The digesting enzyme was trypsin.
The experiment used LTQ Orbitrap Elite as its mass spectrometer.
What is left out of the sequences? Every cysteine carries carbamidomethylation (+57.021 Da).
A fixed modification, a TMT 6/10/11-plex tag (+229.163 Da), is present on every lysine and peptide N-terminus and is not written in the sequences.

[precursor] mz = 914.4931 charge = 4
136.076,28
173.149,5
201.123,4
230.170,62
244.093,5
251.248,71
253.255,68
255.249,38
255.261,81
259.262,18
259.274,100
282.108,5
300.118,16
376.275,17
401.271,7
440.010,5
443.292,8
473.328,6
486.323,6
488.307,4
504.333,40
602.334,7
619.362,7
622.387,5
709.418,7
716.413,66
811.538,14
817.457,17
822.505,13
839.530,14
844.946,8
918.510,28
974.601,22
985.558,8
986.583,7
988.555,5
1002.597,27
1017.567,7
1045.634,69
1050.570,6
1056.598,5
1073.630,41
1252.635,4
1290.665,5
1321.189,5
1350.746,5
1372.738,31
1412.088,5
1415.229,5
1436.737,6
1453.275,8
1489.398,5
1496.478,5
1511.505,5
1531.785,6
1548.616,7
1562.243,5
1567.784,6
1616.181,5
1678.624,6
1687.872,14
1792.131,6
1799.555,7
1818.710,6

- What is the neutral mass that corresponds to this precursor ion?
  It comes to 3653.943 Da, via (m/z − 1.00728) × 4.

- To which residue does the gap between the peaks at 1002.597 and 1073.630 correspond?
  The interval measures 71.033 and matches alanine (A), residue mass 71.037.

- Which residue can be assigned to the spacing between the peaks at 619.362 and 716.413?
  The spacing of 97.051 matches proline (P), whose residue mass is 97.053.

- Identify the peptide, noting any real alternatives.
  GRPVSLYAPSDLSDYSVDKEVTTPDQK - 99%

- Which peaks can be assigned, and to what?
  376.275	y1 +K
504.333	y2 +Q
619.362	y3 +D
716.413	y4 +P
817.457	y5 +T
918.510	y6 +T
1017.567	y7 +V
602.334	y12^3
443.292	b2 +GR
839.530	b6
1002.597	b7 +Y
1073.630	b8 +A
1372.738	b11 +PSD
1687.872	b14 +LSD
486.323	y2-H2O
622.387	b4-NH3
709.418	b5-NH3
822.505	b6-NH3
985.558	b7-NH3
1056.598	b8-NH3
1567.784	b25-NH3^2
811.538	a6
974.601	a7
1045.634	a8
282.108	int. PSD-H2O
300.118	int. PSD
136.076	immonium Y
230.170	cleaved tag

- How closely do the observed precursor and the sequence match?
  Using the theoretical m/z of 914.4922, one obtains an error of +1.0 ppm.

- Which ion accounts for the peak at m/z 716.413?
  Identity of m/z 716.413: y4 - the last 4 residues (PDQK), charge 1+.

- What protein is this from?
  Echinoderm microtubule-associated protein-like 1/2 (MGAL_10B062815, A0A8B6GX62), residues 196 to 222.